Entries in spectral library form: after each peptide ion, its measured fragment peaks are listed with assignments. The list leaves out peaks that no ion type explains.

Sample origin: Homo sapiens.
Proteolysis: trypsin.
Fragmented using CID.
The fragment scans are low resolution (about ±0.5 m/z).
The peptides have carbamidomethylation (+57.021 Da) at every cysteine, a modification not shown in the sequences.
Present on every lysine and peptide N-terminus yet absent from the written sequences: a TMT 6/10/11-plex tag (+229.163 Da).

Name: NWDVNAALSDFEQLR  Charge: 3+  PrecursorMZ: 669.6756
(416.4,38) y3
(465.4,85) b6²⁺
(500.9,100) b7²⁺
(545.4,52) y4
(546.3,11) y4+i
(557.4,92) b8²⁺
(600.7,45) b9²⁺
(645.4,12) b3
(649.5,19) b10-H2O²⁺
(692.4,16) y5
(807.5,30) y6
(808.4,14) y6+i
(858.5,12) b5
(894.5,74) y7
(895.4,31) y7+i
(917.2,91) b14²⁺
(929.5,16) b6
(1000.5,29) b7
(1001.6,18) b7+i
(1007.6,21) y8
(1008.6,15) y8+i
(1078.6,7) y9
(1113.6,10) b8
Certainty: 0.99

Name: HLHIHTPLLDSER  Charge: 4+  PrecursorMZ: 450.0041
(304.3,2) y2
(391.3,15) y3
(392.2,3) y3+i
(415.4,100) y7²⁺
(469.8,11) b10³⁺
(484.9,13) b6²⁺
(506.3,44) y4
(507.3,10) y4+i
(581.0,26) b8-H2O²⁺
(590.1,63) b8²⁺
(619.3,20) y5
(620.3,8) y5+i
Certainty: 0.90

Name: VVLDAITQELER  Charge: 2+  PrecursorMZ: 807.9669
(301.3,12) a1
(329.3,19) b1
(417.3,9) y3
(428.3,22) b2
(541.5,9) b3
(656.5,73) b4
(657.5,18) b4+i
(727.5,23) b5
(728.5,9) b5+i
(775.5,11) y6
(799.3,73) parent-H2O²⁺
(840.6,20) b6
(888.5,8) y7
(941.7,13) b7
(942.8,9) b7+i
(959.5,100) y8
(960.6,26) y8+i
(1074.6,32) y9
(1075.5,11) y9+i
(1187.7,39) y10
(1188.8,11) y10+i
(1198.8,13) b9
(1286.7,51) y11
(1287.7,24) y11+i
(1440.9,15) b11
Certainty: 0.99

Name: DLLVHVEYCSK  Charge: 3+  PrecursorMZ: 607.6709
(345.3,5) b1
(376.4,13) y1
(404.4,98) b5²⁺
(453.9,34) b6²⁺
(463.4,27) y2
(464.4,5) y2+i
(518.5,100) b7²⁺
(571.4,23) b3
(576.5,17) y7²⁺
(599.6,55) b8²⁺
(601.9,20) parent-H2O³⁺
(623.4,43) y3
(624.5,15) y3+i
(652.4,4) b4-H2O
(670.5,60) b4
(671.4,18) b4+i
(680.1,14) b9²⁺
(786.4,61) y4
(787.4,20) y4+i
(807.5,22) b5
(808.6,9) b5+i
(915.5,54) y5
(916.4,22) y5+i
(1014.6,13) y6
(1015.6,7) y6+i
Certainty: 0.99